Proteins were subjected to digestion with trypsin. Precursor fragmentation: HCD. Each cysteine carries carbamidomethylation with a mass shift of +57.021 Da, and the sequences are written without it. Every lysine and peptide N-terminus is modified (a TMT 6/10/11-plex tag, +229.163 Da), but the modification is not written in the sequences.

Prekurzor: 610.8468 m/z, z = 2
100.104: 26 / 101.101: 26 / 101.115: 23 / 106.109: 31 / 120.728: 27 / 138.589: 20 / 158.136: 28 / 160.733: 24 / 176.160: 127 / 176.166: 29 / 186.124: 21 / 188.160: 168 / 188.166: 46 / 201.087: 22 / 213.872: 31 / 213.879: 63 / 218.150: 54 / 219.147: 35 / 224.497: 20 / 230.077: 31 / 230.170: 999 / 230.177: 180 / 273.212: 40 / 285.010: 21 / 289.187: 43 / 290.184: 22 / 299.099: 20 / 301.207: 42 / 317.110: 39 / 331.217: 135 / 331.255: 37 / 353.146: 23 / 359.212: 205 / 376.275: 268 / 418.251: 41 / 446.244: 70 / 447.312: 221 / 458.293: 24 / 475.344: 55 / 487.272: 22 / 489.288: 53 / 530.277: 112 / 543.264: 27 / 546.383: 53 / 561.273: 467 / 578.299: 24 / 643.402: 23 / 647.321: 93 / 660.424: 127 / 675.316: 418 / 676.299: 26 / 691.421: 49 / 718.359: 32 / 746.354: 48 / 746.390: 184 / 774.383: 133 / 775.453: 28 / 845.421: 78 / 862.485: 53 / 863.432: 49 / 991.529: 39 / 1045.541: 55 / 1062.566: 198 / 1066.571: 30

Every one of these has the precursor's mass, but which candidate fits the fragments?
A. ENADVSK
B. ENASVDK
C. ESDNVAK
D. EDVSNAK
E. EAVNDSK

Best fit: C
How many b and y ions does each candidate match? 4 for A, 4 for B, 12 for C, 6 for D and 4 for E.

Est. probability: 0.99
Explained peaks:
* 230.08 = internal DN
* 230.17 = tag ion
* 299.10 = internal SDN-H2O
* 317.11 = internal SDN
* 331.22 = a1
* 359.21 = b1
* 376.28 = y1
* 418.25 = a2
* 446.24 = b2
* 447.31 = y2
* 543.26 = b3-H2O
* 546.38 = y3
* 561.27 = b3
* 643.40 = y4-NH3
* 647.32 = a4
* 660.42 = y4
* 675.32 = b4
* 746.39 = a5
* 774.38 = b5
* 775.45 = y5
* 845.42 = b6
* 862.49 = y6